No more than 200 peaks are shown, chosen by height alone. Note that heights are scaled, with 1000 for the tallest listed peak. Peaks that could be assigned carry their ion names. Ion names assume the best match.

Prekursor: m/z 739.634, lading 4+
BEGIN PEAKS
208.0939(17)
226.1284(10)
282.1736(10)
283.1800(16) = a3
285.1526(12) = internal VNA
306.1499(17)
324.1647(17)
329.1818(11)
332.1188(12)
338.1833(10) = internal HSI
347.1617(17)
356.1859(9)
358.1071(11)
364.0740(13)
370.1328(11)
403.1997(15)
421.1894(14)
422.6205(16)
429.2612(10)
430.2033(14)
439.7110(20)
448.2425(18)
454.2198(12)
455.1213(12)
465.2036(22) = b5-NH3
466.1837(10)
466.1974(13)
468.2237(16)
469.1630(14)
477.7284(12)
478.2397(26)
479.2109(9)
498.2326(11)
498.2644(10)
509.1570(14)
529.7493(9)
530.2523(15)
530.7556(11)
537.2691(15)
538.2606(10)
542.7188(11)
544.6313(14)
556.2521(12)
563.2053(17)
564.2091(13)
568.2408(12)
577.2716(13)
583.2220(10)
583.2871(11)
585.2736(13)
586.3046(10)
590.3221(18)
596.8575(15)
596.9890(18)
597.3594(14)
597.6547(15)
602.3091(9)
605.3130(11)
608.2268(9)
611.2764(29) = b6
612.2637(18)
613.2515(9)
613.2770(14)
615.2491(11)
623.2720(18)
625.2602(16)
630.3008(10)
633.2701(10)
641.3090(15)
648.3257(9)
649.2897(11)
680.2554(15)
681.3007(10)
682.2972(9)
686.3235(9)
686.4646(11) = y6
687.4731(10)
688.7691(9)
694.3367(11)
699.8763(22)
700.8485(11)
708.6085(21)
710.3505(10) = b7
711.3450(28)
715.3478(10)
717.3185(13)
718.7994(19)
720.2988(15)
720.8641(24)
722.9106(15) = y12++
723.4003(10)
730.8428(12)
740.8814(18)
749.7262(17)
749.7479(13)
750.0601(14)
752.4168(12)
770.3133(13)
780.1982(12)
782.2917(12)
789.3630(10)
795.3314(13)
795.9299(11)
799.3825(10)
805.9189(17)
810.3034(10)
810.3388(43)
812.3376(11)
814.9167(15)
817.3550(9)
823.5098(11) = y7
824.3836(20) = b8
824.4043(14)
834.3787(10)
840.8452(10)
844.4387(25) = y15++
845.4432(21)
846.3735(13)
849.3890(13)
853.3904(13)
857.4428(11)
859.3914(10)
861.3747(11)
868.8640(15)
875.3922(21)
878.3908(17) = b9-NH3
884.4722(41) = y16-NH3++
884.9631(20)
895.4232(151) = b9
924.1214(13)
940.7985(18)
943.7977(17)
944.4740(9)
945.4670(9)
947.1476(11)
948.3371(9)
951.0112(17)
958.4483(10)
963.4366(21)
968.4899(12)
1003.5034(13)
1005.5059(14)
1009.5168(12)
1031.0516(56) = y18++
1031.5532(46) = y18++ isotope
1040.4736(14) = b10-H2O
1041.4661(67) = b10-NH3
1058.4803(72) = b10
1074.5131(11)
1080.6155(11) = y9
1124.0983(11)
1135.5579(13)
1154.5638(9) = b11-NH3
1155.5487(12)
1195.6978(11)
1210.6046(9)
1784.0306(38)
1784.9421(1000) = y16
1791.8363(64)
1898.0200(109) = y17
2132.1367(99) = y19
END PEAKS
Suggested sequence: LT[Dehydrated]NGNEVNAYIPGEGHNLQEHSIVLVR
Posterior probability: 0.30
Alternative assignments: LTNGNE[Dehydrated]VNAYIPGEGHNLQEHSIVLVR - 0.10

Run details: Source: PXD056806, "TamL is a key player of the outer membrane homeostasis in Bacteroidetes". The sample derives from Flavobacterium johnsoniae. For digestion, trypsin was used. MS used: timsTOF Pro.